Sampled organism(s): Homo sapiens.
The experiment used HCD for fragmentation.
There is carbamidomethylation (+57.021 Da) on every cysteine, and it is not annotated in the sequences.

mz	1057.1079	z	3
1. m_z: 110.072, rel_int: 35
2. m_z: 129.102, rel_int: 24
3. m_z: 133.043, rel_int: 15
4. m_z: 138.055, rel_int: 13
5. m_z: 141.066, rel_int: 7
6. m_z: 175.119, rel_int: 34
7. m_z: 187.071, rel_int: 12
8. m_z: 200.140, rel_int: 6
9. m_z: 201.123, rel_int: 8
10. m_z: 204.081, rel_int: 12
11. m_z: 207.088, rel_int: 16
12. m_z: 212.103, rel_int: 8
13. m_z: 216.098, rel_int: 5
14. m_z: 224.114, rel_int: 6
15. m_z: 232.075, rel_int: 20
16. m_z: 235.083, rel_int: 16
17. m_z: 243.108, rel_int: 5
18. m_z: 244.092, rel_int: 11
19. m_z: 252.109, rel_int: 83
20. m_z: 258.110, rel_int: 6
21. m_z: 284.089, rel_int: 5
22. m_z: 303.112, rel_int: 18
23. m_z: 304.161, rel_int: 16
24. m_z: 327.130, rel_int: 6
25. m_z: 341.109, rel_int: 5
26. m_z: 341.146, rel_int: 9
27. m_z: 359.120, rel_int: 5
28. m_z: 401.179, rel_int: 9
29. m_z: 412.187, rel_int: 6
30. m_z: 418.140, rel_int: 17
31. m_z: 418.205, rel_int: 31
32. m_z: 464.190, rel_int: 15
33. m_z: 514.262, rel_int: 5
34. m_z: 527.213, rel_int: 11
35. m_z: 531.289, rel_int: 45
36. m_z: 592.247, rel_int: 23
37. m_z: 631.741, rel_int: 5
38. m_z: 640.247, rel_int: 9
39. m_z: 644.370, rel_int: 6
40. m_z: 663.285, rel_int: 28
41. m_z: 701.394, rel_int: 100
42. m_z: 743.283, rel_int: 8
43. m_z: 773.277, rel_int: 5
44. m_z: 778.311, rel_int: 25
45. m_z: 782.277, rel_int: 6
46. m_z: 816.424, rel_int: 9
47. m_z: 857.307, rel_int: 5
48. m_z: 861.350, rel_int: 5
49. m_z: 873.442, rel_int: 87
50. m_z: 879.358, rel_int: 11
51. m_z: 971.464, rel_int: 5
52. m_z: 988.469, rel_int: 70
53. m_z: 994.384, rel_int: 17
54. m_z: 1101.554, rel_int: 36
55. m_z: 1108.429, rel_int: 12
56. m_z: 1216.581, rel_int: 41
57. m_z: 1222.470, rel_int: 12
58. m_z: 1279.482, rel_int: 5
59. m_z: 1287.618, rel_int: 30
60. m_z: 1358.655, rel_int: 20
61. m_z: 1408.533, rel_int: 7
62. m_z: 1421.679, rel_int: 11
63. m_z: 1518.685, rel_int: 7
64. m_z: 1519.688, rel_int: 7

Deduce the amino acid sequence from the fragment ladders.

The precursor at m/z 1057.1079 with charge 3+ has a neutral mass of 3168.302 Da.

The y series goes from the C-terminus, and its starting value is water plus a proton (19.018):
y1 175.119: +156.101 = R
y2 304.161: +129.042 = E
y3 418.205: +114.044 = N
y4 531.289: +113.084 = L/I
y5 644.370: +113.081 = L/I
y6 701.394: +57.024 = G
y7 816.424: +115.030 = D
y8 873.442: +57.018 = G
y9 988.469: +115.027 = D
y10 1101.554: +113.085 = L/I
y11 1216.581: +115.027 = D
y12 1287.618: +71.037 = A
y13 1358.655: +71.037 = A
y14 1518.685: +160.030 = C(+57.02)
Final y -> MH+: 1650.62 = residues left unassigned

With a proton (1.007) as the starting point, the b ladder from the N-terminus reads:
b2 252.109: +251.102 = a gap that could be H + N
b4 464.190: +212.081 = a gap that could be D + P
b5 592.247: +128.057 = Q
b6 663.285: +71.038 = A
b7 778.311: +115.026 = D
b8 879.358: +101.047 = T
b9 994.384: +115.026 = D
b10 1108.429: +114.045 = N
b11 1222.470: +114.041 = N
b12 1279.482: +57.012 = G
b13 1408.533: +129.051 = E

Across the two ladders, b 1408.533 to the complement of y 1518.685: 243.10 = a gap that could be D + Q, or E + N, or G + W

So far the sequence reads [gap 251.102][gap 212.081]QADTDNNGE[gap 243.10]CAADLDGDGLLNER, with masses in place of the unread parts. L is written for L/I.

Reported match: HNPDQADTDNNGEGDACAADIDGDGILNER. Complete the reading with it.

251.102: HN, 251.102 by calculation
212.081: PD, 212.080 by calculation
243.10: GDA, 243.086 by calculation
Whole peptide: calculated 3168.292 Da, measured 3168.302.

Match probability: 99%
Marked peaks:
y(1)+ +R 175.119
y(2)+ +E 304.161
y(3)+ +N 418.205
y(4)+ +L 531.289
y(5)+ +I 644.370
y(6)+ +G 701.394
y(7)+ +D 816.424
y(8)+ +G 873.442
y(9)+ +D 988.469
y(10)+ +I 1101.554
y(11)+ +D 1216.581
y(12)+ +A 1287.618
y(13)+ +A 1358.655
y(14)+ +C 1518.685
b(2)+ +HN 252.109
b(4)+ +PD 464.190
b(5)+ +Q 592.247
b(6)+ +A 663.285
b(7)+ +D 778.311
b(8)+ +T 879.358
b(9)+ +D 994.384
b(10)+ +N 1108.429
b(11)+ +N 1222.470
b(12)+ +G 1279.482
b(12)++ 640.247
b(13)+ +E 1408.533
y(3)-NH3+ 401.179
y(4)-NH3+ 514.262
b(2)-NH3+ 235.083
b(8)-H2O+ 861.350
b(12)-NH3++ 631.741
b(15)-NH3++ 782.277
a(2)+ 224.114
internal-AD 187.071
internal-AC-CO 204.081
internal-NP 212.103
internal-DQ-CO 216.098
internal-AC 232.075
internal-DQ 244.092
internal-AAD 258.110
internal-ACA 303.112
internal-NPD 327.130
internal-PDQ 341.146
internal-GEGD 359.120
internal-DACA 418.140
internal-PDQAD 527.213
Imm-H 110.072
Imm-C(cam) 133.043
y(14)+ isotope 1519.688